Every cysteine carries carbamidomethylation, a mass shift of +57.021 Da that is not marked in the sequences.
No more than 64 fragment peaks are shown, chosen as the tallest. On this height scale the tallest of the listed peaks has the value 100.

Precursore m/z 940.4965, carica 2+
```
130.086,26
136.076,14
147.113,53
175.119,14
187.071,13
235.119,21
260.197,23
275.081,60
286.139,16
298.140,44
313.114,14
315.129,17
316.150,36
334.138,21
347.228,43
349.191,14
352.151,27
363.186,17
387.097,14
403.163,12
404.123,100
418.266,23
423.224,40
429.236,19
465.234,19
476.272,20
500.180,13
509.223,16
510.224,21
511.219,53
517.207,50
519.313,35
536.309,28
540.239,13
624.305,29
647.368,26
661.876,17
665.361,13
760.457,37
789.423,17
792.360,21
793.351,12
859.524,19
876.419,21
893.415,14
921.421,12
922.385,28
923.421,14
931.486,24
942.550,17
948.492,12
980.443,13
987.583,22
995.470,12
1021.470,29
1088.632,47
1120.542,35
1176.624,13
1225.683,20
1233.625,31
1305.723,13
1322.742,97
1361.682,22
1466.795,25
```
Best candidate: VGEQGSPHTQVLQTASLK (99%)
Elemental formula: C80H134N24O28 | Calculated monoisotopic mass: 1878.9799 Da | Precursor mass error: -0.8 ppm | Matched intensity: 50% | Cleavages seen: 14 of 17 | Species: Ovis aries | Precursor neutral mass: 1878.978 Da
Ion assignments: 1322.742 y12 | 147.113 y1 | 1088.632 y10 | 347.228 y3 | 760.457 y7 | 519.313 y5 | 1120.542 b11 | 1233.625 b12 | 1021.470 b10 | 536.309 y10-NH3++ | 130.086 y1-NH3 | 647.368 y6 | 1466.795 y14 | 931.486 p-H2O++ | 418.266 y4 | 260.197 y2 | 987.583 y9 | 1361.682 b13 | 235.119 internal PH | 792.360 b8 | 1225.683 y11 | 859.524 y8 | 661.876 y12++ | 789.423 y15-NH3++ | 315.129 internal GEQ | 286.139 b3 | 893.415 b9 | 187.071 internal GE | 540.239 b6-H2O | 1305.723 y12-NH3

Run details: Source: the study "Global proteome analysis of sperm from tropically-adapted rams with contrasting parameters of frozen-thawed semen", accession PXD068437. Material from Ovis aries was analysed. Conditions of this sample: strain: hair sheep. For digestion, trypsin was used. Which instrument? Q Exactive Plus.